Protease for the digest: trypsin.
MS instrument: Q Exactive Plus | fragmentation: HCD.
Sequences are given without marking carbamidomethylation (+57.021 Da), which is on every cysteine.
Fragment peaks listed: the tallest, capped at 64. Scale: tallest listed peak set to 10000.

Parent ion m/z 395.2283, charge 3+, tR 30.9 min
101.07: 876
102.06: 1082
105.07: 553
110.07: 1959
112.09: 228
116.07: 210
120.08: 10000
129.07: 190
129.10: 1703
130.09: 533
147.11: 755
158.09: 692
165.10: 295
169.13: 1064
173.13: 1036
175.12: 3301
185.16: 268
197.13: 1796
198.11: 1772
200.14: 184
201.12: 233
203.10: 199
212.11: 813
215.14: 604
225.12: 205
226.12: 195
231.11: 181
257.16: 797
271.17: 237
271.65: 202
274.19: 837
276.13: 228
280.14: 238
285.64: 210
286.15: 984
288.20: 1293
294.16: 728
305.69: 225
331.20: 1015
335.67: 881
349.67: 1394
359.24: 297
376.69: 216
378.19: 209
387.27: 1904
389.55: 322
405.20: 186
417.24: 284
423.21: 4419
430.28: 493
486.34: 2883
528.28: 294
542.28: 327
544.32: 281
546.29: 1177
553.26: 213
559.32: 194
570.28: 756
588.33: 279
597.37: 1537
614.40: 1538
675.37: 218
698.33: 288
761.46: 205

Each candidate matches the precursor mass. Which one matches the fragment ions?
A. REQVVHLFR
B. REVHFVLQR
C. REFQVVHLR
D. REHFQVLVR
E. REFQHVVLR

D = REHFQVLVR. Match counts for b and y ions: 2 for A, 2 for B, 3 for C, 13 for D and 7 for E.

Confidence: very high, 99%
Matched peaks:
m/z 101.07: immonium Q
m/z 102.06: immonium E
m/z 110.07: immonium H
m/z 112.09: immonium R-NH3
m/z 120.08: immonium F
m/z 158.09: y1-NH3+
m/z 175.12: y1+
m/z 203.10: b3-H2O++
m/z 212.11: b3++
m/z 257.16: y2-NH3+
m/z 274.19: y2+
m/z 276.13: internal-FQ
m/z 285.64: b4++
m/z 286.15: b2+
m/z 349.67: b5++
m/z 387.27: y3+
m/z 389.55: precursor-NH3+++
m/z 405.20: b3-H2O+
m/z 423.21: b3+
m/z 486.34: y4+
m/z 542.28: a4+
m/z 553.26: b4-NH3+
m/z 570.28: b4+
m/z 597.37: y5-NH3+
m/z 614.40: y5+
m/z 698.33: b5+
m/z 761.46: y6+